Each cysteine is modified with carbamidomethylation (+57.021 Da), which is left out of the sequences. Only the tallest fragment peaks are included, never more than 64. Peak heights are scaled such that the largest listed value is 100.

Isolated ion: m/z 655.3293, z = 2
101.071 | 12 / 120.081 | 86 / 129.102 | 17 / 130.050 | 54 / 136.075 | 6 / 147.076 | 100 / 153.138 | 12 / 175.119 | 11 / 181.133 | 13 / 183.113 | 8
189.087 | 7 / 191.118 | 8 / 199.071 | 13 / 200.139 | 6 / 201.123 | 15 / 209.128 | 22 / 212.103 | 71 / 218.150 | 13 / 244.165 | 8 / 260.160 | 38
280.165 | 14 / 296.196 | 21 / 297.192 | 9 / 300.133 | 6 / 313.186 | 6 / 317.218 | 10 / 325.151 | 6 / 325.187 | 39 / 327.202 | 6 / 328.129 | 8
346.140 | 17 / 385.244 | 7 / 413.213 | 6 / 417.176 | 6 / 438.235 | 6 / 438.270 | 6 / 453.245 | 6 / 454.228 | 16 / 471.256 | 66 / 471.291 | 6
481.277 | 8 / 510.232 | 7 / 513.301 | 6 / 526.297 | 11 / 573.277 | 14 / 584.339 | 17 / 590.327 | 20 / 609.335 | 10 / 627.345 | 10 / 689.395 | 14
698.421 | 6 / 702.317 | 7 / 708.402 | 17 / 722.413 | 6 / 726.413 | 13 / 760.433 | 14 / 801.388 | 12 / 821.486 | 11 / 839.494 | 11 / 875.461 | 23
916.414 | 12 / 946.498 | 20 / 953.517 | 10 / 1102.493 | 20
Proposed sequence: ESFADAVSWVAK (0.90)
Formula: C60H88N14O19
Theoretical neutral mass: 1308.6350 Da
Bonds covered: 7 of 11
Source protein: Beta sliding clamp (dnaN, P9WNU1)
Precursor neutral mass: 1308.644 Da
Residues the ladder does not order: E1-F3, S8-W9, A11-K12
Marked peaks:
120.081: imm(F)
129.102: y1-18
189.087: a2
199.071: b2-18
200.139: y2-18
201.123: y2-17
218.150: y2
317.218: y3
346.140: b3-18
417.176: b4-18
438.235: y8^2
590.327: y5
689.395: y6
760.433: y7
875.461: y8
946.498: y9

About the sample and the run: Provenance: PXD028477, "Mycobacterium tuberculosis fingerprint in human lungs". Organisms in this study: Homo sapiens and Mycobacterium tuberculosis H37Rv. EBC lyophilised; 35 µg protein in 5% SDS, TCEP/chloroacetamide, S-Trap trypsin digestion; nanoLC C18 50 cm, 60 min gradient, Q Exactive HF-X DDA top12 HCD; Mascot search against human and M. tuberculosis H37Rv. Recorded for this sample: material: exhaled breath condensate; extract: total protein, trypsin digest. The digesting enzyme was trypsin. Instrument used: Q Exactive HF-X.